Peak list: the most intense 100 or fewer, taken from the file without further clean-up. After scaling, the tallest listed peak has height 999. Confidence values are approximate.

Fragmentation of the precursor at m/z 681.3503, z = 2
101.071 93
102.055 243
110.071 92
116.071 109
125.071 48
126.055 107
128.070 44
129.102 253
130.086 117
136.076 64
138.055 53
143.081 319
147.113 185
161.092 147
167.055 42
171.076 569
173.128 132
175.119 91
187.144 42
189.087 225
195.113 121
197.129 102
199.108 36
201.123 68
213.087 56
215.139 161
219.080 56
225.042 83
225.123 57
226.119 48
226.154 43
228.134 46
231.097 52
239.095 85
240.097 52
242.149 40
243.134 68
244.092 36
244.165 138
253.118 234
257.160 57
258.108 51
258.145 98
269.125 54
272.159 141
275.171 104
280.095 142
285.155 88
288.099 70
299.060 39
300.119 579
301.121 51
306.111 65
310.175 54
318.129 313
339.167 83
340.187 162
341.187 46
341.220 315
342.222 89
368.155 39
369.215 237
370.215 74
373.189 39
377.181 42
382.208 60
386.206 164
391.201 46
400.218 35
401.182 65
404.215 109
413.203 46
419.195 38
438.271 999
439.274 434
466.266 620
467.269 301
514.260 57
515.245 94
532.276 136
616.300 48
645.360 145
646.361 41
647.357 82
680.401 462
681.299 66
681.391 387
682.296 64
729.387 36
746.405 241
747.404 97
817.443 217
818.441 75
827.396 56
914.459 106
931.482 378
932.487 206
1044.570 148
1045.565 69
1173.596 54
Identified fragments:
147.113,y(1)
275.171,y(2)
404.215,y(3)
532.276,y(4)
645.360,y(5)
746.405,y(6)
817.443,y(7)
931.482,y(8)
1044.570,y(9)
189.087,b(2)
318.129,b(3)
616.300,b(6)
129.102,y(1)-H2O
130.086,y(1)-NH3
257.160,y(2)-H2O
258.145,y(2)-NH3
386.206,y(3)-H2O
514.260,y(4)-H2O
515.245,y(4)-NH3
729.387,y(6)-NH3
400.218,y(7)-H2O++
914.459,y(8)-NH3
171.076,b(2)-H2O
300.119,b(3)-H2O
413.203,b(4)-H2O
161.092,a(2)
101.071,immonium Q
102.055,immonium E
301.121,b(3)-H2O 13C
646.361,y(5) 13C
747.404,y(6) 13C
818.441,y(7) 13C
932.487,y(8) 13C
1045.565,y(9) 13C
Assignment: STEINATLQEQK, confident, 99%
Modifications: none
Elemental formula: C56H96N16O23
Calculated mass: 1360.6834 Da
Error: +1.9 ppm
Cleavages seen: 10 of 11
From protein: WW domain-containing adapter protein with coiled-coil homolog (wcy, Q9VX88)
Residues: 798-809
Stretches of unproven order: S1-T2

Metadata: The sample is from Drosophila melanogaster. The proteins underwent trypsin digestion. The instrument was Q Exactive, and the fragmentation method was HCD.